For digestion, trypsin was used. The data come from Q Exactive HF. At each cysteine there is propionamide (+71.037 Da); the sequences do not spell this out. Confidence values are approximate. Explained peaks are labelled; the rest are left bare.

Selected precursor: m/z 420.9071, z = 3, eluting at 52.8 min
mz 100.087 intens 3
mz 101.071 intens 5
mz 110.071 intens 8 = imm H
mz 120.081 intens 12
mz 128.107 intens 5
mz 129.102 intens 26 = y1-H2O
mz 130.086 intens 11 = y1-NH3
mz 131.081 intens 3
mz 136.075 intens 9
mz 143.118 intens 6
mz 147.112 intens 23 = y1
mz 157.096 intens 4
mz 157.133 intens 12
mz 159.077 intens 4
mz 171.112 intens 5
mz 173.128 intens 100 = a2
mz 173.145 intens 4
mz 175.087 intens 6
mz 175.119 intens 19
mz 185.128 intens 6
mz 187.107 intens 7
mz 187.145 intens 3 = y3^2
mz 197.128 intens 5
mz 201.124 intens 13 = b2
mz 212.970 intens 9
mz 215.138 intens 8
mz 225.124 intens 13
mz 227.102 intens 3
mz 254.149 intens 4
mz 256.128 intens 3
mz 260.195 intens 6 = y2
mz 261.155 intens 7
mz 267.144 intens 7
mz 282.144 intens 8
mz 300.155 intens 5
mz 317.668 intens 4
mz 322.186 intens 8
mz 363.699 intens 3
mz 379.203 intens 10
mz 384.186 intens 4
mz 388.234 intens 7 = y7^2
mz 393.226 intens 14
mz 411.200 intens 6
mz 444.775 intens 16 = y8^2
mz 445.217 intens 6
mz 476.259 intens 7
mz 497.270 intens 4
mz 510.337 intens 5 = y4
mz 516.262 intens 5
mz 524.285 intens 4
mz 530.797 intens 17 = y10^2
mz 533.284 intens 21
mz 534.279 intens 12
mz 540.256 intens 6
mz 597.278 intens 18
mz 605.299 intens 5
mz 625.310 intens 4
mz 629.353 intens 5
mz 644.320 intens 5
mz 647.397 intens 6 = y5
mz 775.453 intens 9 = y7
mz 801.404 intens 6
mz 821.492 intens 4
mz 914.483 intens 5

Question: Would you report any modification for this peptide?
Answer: None.

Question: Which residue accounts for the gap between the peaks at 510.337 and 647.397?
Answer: Delta = 137.060; match: histidine (H) (residue mass 137.059).

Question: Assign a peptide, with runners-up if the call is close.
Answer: SIGDLGAHHLLK
Reliability: 0.99